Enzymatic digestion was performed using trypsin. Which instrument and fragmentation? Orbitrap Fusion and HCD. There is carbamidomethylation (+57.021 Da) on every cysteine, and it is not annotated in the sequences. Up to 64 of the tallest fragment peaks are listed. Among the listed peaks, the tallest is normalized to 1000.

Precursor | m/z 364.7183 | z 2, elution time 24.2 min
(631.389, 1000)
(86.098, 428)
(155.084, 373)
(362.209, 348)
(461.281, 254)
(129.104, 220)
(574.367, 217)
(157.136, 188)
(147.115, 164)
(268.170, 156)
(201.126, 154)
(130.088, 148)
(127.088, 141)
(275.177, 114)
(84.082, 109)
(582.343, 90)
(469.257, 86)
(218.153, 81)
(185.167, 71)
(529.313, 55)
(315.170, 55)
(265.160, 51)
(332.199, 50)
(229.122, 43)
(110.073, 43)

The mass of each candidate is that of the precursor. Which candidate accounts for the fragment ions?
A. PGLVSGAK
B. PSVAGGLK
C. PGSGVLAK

Answer: A

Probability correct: 0.99
Assignments:
* 147.115 = y1
* 218.153 = y2
* 275.177 = y3
* 362.209 = y4
* 461.281 = y5
* 574.367 = y6
* 631.389 = y7
* 155.084 = b2
* 268.170 = b3
* 582.343 = b7
* 129.104 = y1-H2O
* 130.088 = y1-NH3
* 201.126 = y2-NH3
* 127.088 = a2
* 315.170 = internal-VSGA
* 84.082 = Imm-K-NH3
* 86.098 = Imm-L/I